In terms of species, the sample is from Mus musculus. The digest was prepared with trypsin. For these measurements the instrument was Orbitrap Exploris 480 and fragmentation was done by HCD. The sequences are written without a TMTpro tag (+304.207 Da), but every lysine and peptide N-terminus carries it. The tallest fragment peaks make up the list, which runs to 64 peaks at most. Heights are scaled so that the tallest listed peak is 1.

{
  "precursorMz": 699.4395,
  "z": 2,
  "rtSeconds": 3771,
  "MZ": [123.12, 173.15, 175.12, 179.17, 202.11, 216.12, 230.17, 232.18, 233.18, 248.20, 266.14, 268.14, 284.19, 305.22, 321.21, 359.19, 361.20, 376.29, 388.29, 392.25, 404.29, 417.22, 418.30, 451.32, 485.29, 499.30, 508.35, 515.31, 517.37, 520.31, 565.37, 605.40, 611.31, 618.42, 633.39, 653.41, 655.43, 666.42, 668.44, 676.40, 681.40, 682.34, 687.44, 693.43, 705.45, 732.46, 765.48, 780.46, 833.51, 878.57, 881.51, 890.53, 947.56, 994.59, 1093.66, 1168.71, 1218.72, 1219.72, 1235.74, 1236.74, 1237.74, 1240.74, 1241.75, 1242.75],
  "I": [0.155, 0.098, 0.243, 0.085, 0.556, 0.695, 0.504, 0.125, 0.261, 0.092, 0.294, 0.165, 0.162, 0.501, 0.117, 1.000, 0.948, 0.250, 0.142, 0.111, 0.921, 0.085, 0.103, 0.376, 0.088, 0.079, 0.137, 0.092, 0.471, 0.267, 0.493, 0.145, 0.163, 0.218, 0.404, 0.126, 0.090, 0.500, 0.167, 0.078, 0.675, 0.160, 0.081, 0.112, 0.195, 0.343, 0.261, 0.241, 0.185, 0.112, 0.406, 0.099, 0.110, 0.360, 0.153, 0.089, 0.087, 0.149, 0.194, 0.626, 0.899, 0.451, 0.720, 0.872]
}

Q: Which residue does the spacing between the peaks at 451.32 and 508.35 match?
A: A difference of 57.03 is observed; it matches glycine (G), residue mass 57.02.

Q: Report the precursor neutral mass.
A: Neutral mass: 1396.864 Da; formula: (m/z − 1.00728) × 2.

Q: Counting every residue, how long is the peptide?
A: 8 residues long.

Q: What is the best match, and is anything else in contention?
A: VITSQGGK
Assignment confidence: firm, 99%

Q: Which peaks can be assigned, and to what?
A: 451.32: y1, 508.35: y2, 565.37: y3, 693.43: y4, 780.46: y5, 881.51: y6, 994.59: y7, 404.29: b1, 517.37: b2, 618.42: b3, 705.45: b4, 833.51: b5, 890.53: b6, 947.56: b7, 676.40: y4-NH3, 687.44: b4-H2O, 376.29: a1, 305.22: whole tag
Probable co-eluting peptide: SQLVSQK [z=2] - 520.31: b2, 633.39: b3, 666.42: y3, 732.46: b4, 765.48: y4, 878.57: y5